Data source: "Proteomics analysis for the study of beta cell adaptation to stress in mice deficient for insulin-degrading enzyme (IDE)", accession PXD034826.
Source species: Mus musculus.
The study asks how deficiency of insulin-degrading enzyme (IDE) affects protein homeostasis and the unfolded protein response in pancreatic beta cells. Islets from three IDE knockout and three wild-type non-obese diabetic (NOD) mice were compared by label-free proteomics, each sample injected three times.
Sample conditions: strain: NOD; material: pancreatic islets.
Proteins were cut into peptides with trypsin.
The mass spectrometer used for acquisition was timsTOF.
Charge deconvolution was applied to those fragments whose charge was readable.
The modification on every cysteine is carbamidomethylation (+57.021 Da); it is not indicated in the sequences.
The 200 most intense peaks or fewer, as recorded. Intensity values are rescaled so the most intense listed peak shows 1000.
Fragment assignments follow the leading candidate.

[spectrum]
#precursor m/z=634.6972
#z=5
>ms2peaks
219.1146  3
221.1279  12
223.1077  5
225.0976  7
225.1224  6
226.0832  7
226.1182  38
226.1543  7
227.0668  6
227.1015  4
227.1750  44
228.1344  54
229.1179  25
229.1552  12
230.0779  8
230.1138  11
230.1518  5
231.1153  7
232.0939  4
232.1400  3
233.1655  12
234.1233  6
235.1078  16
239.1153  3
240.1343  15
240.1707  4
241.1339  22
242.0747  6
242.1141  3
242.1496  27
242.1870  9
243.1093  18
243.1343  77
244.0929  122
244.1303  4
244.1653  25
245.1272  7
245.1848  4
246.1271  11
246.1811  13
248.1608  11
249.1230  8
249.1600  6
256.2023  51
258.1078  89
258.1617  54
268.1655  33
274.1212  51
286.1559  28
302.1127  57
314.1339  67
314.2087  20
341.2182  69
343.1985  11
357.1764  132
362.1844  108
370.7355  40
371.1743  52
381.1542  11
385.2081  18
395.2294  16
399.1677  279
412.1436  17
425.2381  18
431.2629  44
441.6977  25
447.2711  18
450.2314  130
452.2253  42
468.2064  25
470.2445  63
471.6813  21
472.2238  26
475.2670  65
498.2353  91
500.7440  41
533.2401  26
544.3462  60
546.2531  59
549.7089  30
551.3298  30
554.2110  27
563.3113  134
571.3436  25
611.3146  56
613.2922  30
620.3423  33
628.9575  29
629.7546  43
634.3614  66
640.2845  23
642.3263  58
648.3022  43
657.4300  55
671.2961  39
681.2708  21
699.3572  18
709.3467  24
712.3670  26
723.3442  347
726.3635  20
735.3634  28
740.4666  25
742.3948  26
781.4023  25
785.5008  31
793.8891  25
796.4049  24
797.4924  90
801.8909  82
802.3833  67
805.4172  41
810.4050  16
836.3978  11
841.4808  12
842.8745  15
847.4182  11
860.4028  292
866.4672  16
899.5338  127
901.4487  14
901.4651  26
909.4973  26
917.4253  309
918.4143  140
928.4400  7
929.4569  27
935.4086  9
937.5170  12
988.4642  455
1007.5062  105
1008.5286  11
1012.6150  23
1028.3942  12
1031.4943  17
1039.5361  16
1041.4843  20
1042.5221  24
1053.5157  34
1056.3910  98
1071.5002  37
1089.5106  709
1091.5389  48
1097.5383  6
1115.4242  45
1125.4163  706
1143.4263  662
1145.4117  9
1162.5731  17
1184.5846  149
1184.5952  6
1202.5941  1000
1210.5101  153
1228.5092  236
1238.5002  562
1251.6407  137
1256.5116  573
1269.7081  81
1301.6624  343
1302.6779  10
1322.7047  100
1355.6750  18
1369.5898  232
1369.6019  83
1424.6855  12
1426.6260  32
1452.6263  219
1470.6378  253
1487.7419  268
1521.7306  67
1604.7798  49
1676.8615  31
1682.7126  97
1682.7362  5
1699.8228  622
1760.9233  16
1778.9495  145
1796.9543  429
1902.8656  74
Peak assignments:
450.2314 → y4
563.3113 → y5 +I
723.3442 → y6 +C
860.4028 → y7 +H
917.4253 → y8 +G
988.4642 → y9 +A
1089.5106 → y10 +T
1202.5941 → y11 +L
1301.6624 → y12 +V
1487.7419 → y13 +W
801.8909 → y14^2 +D
1699.8228 → y15 +P
681.2708 → b6
471.6813 → b8^2 +TC
1056.3910 → b10 +GG
1143.4263 → b11 +S
1256.5116 → b12 +L
1369.5898 → b13 +I
1470.6378 → b14 +T
1682.7126 → b16 +PD
245.1272 → y2-17
1071.5002 → y10-18
1184.5846 → y11-18
642.3263 → y12-18^2
735.3634 → y13-18^2
242.0747 → b3-18
1125.4163 → b11-18
1238.5002 → b12-18
1452.6263 → b14-18
232.0939 → a3
1028.3942 → a10
1115.4242 → a11
1228.5092 → a12
227.1750 → internal LI
230.1138 → internal TAG
235.1078 → internal SF
239.1153 → internal HT
246.1271 → internal CI-28
258.1617 → internal WV-28
274.1212 → internal CI
286.1559 → internal WV
302.1127 → internal DW
314.1339 → internal TPD
314.2087 → internal SLI
343.1985 → internal LTAG
399.1677 → internal PDW
498.2353 → internal PDWV
611.3146 → internal PDWVL
712.3670 → internal PDWVLT
Proposed sequence: DGSFHHTCGGSLITPDWVLTAGHCISTSR (prob. 0.99)
Calculated monoisotopic mass: 3168.4506 Da
Matched intensity: 66%
Bonds covered: 18 of 28
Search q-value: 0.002
Taxon: Mus musculus
Observed mass: 3168.450 Da